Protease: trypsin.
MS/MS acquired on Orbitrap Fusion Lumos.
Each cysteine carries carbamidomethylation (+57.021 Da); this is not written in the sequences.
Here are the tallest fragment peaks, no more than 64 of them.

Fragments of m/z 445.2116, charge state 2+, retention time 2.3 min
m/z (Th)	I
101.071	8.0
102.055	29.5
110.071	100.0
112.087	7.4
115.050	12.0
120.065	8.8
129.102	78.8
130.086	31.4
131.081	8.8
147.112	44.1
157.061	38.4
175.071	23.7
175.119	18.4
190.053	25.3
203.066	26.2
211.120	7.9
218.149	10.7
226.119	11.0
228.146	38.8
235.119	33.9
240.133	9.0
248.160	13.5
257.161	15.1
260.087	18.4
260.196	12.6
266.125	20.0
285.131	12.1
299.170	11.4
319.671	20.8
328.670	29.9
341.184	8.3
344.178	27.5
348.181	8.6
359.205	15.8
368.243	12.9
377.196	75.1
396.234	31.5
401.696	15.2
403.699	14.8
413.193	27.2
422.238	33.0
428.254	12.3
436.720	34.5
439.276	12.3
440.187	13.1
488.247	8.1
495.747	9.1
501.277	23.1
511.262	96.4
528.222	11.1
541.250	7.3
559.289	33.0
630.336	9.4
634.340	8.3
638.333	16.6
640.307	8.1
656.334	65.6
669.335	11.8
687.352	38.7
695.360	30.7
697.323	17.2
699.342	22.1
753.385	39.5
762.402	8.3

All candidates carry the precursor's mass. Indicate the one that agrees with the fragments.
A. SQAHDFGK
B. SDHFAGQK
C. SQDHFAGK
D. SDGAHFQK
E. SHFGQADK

D

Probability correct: 99%
Assigned peaks:
101.071 imm(Q)
110.071 imm(H)
129.102 y1-H2O
130.086 y1-NH3
147.112 y1
175.071 a2
203.066 b2
257.161 y2-H2O
260.087 b3
266.125 internal GAH
344.178 y6++
401.696 y7++
413.193 internal HFQ
422.238 y3
559.289 y4
630.336 y5
687.352 y6